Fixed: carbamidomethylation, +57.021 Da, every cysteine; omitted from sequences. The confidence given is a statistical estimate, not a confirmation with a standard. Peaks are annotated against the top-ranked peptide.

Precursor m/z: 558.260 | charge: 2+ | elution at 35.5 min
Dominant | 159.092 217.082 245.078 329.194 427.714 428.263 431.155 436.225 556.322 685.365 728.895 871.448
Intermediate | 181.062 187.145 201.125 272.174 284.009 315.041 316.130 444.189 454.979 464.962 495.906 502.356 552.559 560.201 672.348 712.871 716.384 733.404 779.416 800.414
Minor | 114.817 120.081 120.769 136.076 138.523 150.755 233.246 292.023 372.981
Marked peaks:
m/z 159.092: imm(W)
m/z 217.082: a2
m/z 245.078: b2
m/z 272.174: y2
m/z 316.130: int(EW)
m/z 329.194: y3
m/z 427.714: y7-NH3^2
m/z 428.263: y4
m/z 431.155: b3
m/z 436.225: y7^2
m/z 444.189: int(WEQ)
m/z 556.322: y5
m/z 560.201: b4
m/z 685.365: y6
m/z 871.448: y7
Possible peptides:
#1 DEWEQVGPR (confidence 0.99)
Monoisotopic mass: 1114.5043 Da
Backbone bonds with an ion: 6 of 8
Species: Homo sapiens

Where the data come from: The sample analysed here came from Homo sapiens. Spectra were acquired by HCD fragmentation.